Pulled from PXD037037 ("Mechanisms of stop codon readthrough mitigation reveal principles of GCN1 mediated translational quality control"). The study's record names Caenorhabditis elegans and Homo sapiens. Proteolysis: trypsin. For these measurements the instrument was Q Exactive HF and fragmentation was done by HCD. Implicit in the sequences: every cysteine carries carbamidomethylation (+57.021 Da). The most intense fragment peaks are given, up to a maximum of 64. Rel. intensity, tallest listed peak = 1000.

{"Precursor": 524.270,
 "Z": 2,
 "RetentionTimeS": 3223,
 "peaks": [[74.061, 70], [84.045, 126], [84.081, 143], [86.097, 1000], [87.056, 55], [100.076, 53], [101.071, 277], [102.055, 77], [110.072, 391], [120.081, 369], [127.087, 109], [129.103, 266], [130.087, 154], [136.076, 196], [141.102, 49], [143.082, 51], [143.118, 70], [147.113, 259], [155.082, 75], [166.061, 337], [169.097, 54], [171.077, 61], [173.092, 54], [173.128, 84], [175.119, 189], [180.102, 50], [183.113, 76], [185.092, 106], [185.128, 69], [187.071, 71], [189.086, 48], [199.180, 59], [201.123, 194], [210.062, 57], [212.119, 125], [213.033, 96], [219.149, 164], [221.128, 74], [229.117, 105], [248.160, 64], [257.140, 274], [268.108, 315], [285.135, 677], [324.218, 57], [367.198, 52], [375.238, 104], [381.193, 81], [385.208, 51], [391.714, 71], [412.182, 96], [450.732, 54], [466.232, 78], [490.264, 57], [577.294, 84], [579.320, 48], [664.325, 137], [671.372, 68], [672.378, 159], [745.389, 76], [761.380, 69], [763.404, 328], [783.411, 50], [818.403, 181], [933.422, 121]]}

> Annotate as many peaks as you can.
- 86.097: Imm-L/I
- 285.135: b2
- 110.072: Imm-H
- 120.081: Imm-F
- 763.404: y7
- 257.140: a2
- 129.103: y1-H2O
- 147.113: y1
- 201.123: internal-SL
- 130.087: y1-NH3
- 84.081: Imm-K-NH3
- 185.092: internal-PS
- 173.128: internal-SL-CO
- 466.232: y4
- 745.389: y7-H2O
- 183.113: internal-SL-H2O
- 74.061: Imm-T
- 248.160: y2
- 450.732: y8++
- 385.208: internal-PSLS
- 579.320: y5

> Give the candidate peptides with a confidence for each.
  FHPSLSMTK, 99%

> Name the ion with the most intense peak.
The ion observed at m/z 86.097 is Imm-L/I. It represents the immonium ion of leucine or isoleucine.